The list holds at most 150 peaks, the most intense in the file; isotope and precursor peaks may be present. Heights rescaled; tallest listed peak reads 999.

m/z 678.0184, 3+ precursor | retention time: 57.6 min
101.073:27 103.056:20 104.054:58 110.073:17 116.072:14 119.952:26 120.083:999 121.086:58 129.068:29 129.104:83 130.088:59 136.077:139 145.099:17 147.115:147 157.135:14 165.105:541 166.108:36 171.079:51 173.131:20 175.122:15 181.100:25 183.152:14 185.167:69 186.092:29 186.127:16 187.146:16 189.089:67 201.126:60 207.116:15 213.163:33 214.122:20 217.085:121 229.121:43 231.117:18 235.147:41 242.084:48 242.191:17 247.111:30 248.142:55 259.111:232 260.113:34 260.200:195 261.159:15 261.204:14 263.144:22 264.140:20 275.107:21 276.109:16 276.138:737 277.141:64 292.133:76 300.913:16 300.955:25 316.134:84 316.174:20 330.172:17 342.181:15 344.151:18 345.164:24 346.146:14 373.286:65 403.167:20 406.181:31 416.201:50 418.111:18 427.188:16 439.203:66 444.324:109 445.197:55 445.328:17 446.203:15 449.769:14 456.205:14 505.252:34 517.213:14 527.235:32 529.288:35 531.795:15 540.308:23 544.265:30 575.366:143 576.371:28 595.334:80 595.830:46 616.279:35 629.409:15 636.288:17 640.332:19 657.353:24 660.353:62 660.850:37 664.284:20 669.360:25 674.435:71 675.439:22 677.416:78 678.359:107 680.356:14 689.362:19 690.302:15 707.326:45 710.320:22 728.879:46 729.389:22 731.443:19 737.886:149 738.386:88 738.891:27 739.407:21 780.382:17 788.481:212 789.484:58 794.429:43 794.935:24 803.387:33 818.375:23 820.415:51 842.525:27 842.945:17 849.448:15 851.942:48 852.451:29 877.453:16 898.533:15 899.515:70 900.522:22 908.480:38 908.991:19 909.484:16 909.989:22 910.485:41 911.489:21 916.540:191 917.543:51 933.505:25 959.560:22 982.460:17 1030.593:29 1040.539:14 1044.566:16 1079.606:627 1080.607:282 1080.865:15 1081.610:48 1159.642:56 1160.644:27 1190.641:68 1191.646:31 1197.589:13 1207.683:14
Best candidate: TDIDLPW[+31.9898]EALDKVDEIK
Confidence in the match: 0.40
Precursor neutral mass: 2031.033 Da
Marked peaks: 147.115 -> y1 +K | 260.200 -> y2 +I | 731.443 -> y6 | 959.560 -> y8 +LD | 1030.593 -> y9 +A | 1159.642 -> y10 +E | 689.362 -> y11^2 +W[+31.9898] | 737.886 -> y12^2 +P | 794.429 -> y13^2 +L | 851.942 -> y14^2 +D | 908.480 -> y15^2 +I | 217.085 -> b2 +TD | 330.172 -> b3 +I | 445.197 -> b4 +D | 129.104 -> y1-H2O | 130.088 -> y1-NH3 | 242.191 -> y2-H2O | 680.356 -> y11-H2O^2 | 728.879 -> y12-H2O^2 | 842.945 -> y14-H2O^2 | 427.188 -> b4-H2O | 189.089 -> a2 | 261.204 -> y2+i | 446.203 -> b4+i | 738.386 -> y12^2+i | 738.891 -> y12^2+2i | 794.935 -> y13^2+i | 852.451 -> y14^2+i | 1160.644 -> y10+i

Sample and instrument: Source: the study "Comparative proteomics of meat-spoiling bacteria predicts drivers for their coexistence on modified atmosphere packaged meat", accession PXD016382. Sample details: material: bacterial cells; medium: meat simulation medium; time: exponential growth phase. Enzyme used for proteolysis: trypsin. Instrument: Q Exactive HF-X; fragmentation: HCD.